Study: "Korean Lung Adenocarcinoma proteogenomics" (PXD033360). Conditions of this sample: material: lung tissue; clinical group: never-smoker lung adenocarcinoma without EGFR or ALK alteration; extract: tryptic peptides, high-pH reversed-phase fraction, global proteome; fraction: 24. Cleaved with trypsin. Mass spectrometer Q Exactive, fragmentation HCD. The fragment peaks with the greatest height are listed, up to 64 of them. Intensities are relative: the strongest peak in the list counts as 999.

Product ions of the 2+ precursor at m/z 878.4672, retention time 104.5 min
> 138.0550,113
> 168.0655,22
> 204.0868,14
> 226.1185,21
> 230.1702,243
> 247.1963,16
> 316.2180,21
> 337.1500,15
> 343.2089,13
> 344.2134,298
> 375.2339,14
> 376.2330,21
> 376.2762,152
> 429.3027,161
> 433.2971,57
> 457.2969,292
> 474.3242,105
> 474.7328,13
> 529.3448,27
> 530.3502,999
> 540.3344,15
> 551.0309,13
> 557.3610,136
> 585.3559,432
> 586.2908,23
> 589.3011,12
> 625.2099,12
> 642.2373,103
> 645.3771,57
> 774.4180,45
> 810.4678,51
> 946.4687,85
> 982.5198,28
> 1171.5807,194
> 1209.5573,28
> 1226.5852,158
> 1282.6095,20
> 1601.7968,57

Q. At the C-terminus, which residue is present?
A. Lysine [K].

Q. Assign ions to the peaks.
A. y1+ +K(+229.16) at 376.2762 | y2+ +G at 433.2971 | y3+ +P at 530.3502 | y4+ +D at 645.3771 | y5+ +E at 774.4180 | y7+ +GD at 946.4687 | y9+ +PQ at 1171.5807 | y9++ at 586.2908 | b1+ +(+229.16)-N at 344.2134 | b2+ +L at 457.2969 | b3+ +Q at 585.3559 | b5+ +PQ at 810.4678 | b7+ +GD at 982.5198 | b9+ +ED at 1226.5852 | y10-NH3+ at 1282.6095 | b9-NH3+ at 1209.5573 | a1+ at 316.2180 | a2+ at 429.3027 | a3+ at 557.3610 | int(QP) at 226.1185 | int(PQGDED) at 642.2373 | intact tag at 230.1702

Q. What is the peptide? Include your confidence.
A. (+229.16)-NLQPQGDEDPGK(+229.16) [firm]

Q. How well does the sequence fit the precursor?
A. A theoretical m/z of 878.4675 puts the error at -0.4 ppm.

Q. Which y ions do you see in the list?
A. y1, y2, y3, y4, y5, y7 and y9.

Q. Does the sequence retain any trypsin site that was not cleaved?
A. Missed cleavages: none.